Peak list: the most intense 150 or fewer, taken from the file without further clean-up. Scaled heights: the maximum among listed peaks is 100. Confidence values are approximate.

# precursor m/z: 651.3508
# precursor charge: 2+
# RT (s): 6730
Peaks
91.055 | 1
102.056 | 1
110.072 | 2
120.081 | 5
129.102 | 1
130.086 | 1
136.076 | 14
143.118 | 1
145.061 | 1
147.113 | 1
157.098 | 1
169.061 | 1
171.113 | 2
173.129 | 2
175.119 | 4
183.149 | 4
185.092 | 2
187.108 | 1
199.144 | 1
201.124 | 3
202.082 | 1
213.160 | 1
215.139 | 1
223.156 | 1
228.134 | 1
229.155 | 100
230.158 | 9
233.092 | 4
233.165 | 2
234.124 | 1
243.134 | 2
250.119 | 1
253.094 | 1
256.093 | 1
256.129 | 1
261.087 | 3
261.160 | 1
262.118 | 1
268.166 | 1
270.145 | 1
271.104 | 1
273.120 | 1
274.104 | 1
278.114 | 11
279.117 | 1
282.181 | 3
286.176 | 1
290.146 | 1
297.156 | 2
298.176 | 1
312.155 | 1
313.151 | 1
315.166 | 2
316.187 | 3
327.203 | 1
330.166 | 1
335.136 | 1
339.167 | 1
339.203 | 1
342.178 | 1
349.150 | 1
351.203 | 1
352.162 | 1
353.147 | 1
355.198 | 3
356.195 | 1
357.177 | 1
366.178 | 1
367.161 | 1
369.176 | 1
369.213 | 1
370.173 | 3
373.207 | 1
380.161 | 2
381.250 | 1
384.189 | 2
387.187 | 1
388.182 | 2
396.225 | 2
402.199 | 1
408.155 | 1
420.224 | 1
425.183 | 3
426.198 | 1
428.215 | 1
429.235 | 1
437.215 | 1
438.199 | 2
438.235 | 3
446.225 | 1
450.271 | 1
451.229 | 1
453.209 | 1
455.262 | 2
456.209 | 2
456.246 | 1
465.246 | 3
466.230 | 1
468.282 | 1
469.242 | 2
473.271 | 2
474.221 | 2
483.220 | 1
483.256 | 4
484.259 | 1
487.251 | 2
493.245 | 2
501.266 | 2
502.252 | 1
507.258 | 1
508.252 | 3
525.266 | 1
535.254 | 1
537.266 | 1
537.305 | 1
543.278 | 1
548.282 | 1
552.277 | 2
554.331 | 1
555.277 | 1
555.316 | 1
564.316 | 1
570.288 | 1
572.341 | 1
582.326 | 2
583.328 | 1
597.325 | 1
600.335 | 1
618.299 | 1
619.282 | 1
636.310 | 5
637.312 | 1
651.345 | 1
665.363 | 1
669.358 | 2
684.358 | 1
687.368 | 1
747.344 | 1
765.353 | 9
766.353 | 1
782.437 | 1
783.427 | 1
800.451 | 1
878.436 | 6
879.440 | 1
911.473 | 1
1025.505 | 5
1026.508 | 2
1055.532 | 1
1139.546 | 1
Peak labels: y2+ 229.155 | y2+ iso1 230.158 | b6-H2O+ 483.256 | y4-H2O+ 355.198 | int SL 201.124 | y3+ 316.187 | b6+ 501.266 | a6+ 473.271 | b4+ 315.166 | int SP 185.092 | b8-H2O+ 669.358 | b2+ 171.113 | int LE 243.134 | b5-H2O+ 384.189 | int SL-CO 173.129 | b7-H2O+ 582.326 | b4-H2O+ 297.156 | int SLE 330.166 | b7+ 600.335 | E immonium 102.056 | y3-H2O+ 298.176 | int SVV-H2O 268.166 | int SLEG 387.187 | b3+ 228.134 | int EGS-H2O 256.093 | a7+ 572.341 | int SV 187.108 | int SP-CO 157.098 | b8+ 687.368 | y4+ 373.207 | int SLE-H2O 312.155 | y5+ 502.252 | b9-H2O+ 782.437 | int GGS 202.082 | y7-H2O+ 684.358 | b5+ 402.199 | y8-H2O+ 783.427 | int SVV 286.176 | b6-H2O+ iso1 484.259 | a2+ 143.118 | y6-H2O+ 597.325 | int VSLE 429.235 | int GS 145.061 | b12-H2O+ 1055.532 | int EGS 274.104 | int LE-CO 215.139 | b7-H2O+ iso1 583.328 | b9+ 800.451 | int VV 199.144
Candidate peptides:
  LGGSSVVSLEGSPI, 0.99
Mods: none; Elemental formula: C56H96N14O21; Calculated mass: 1300.6874 Da; Precursor error: -0.3 ppm; Intensity explained: 50%; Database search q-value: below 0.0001; Protein: Cofilin 1 (cfl1, A0A8C4HUB3); Position in protein: 158-171; Observed mass: 1300.687 Da; Order not shown by the fragments: L1-G2, P13-I14
Apparently also in the isolation window: YNFLEQAFDR (2+), giving y1+ 175.119 | b2+ 278.114 | y2+ 290.146 | b3+ 425.183 | y3+ 437.215 | y4+ 508.252 | y5+ 636.310 | y6+ 765.353 | y7+ 878.436 | y8+ 1025.505 | y9+ 1139.546

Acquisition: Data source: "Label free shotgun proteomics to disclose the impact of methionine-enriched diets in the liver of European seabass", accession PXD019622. The analysed material came from Dicentrarchus labrax. Sample details: material: liver; time: 85 days of feeding. Digested with trypsin. The mass spectrometer used for acquisition was Q Exactive.